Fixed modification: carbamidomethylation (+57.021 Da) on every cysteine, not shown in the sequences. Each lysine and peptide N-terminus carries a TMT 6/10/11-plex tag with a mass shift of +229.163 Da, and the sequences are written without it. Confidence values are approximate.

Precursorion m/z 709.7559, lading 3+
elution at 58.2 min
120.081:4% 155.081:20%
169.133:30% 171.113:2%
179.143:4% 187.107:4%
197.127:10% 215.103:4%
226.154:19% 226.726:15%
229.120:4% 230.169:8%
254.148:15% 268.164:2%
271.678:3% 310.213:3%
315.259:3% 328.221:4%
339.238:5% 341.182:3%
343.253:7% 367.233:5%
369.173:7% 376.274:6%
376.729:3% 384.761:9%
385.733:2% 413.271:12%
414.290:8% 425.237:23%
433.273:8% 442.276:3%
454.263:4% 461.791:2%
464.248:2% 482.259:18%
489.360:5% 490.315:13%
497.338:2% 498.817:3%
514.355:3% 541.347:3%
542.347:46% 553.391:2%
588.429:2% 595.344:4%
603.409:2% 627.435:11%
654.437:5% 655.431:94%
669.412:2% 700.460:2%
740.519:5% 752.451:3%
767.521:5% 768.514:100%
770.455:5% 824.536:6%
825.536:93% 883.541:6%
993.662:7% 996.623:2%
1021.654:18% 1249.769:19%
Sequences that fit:
  ALSPATLLAELNTIGGK: 0.90
Modifications: only the fixed ones
Elemental formula: C90[13C]8H169N21[15N]2O28
Precursor mass error: -12.1 ppm
Intensity explained: 7%
Observed mass: 2126.246 Da
Annotated peaks: 230.169 tag ion, 376.274 y(1)+, 414.290 b(2)+, 490.315 y(3)+, 669.412 b(5)+, 752.451 b(6)-H2O+, 770.455 b(6)+, 883.541 b(7)+, 996.623 b(8)+

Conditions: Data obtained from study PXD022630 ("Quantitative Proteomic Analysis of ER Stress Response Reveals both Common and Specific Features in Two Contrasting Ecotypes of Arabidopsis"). Biological source: Arabidopsis thaliana. The study compares the proteome response to endoplasmic reticulum stress, induced by tunicamycin, in seedlings of two Arabidopsis ecotypes (Col and Ler) differing in stress sensitivity, with a bzip28 bzip60 double mutant in the Col background as a further control. Untreated and treated seedlings were analysed in three biological replicates using TMT isobaric labelling, so each run holds a mix of conditions. Experimental condition: material: whole seedlings. Digestion: trypsin. Acquisition details: instrument Q Exactive, fragmentation HCD.